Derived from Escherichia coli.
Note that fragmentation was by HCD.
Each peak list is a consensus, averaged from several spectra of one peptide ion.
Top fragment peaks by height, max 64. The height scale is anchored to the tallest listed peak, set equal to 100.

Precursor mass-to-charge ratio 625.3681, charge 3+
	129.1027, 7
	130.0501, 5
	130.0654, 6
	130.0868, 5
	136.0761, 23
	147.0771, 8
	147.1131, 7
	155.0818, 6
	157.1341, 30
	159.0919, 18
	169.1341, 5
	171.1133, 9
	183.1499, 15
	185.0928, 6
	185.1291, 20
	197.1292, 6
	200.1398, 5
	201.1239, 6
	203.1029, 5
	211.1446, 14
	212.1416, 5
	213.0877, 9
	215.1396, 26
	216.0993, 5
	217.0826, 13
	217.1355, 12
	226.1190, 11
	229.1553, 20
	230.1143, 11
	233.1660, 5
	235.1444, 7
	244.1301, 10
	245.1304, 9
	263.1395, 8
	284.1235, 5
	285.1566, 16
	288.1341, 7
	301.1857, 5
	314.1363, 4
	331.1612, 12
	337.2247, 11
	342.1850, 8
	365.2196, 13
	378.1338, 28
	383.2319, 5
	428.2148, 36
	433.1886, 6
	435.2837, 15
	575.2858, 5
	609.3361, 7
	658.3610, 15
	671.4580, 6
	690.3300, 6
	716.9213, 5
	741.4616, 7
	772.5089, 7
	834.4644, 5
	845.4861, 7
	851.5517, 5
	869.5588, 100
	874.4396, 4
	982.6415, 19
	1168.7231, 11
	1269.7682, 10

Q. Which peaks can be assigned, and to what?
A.
y1 147.1131
y6 671.4580
y7 772.5089
y8 869.5588
y8²⁺ 435.2837
y9 982.6415
y10 1168.7231
y11 1269.7682
y12²⁺ 716.9213
y15²⁺ 845.4861
b2 185.1291
y1-H2O 129.1027
y1-NH3 130.0868
y8-H2O 851.5517
b8-H2O 874.4396
a2 157.1341
int ASG 216.0993
Imm-Y 136.0761
Imm-W 159.0919

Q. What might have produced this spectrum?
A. {"LASGLYTWLPTGVRVLK": "99%"}

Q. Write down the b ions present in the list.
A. b2.

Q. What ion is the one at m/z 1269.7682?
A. The ion y11 gives the peak at m/z 1269.7682; it corresponds to the last 11 residues (TWLPTGVRVLK), charge 1+.

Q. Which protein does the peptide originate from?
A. Proline--tRNA ligase (proS, P16659), residues 35 to 51.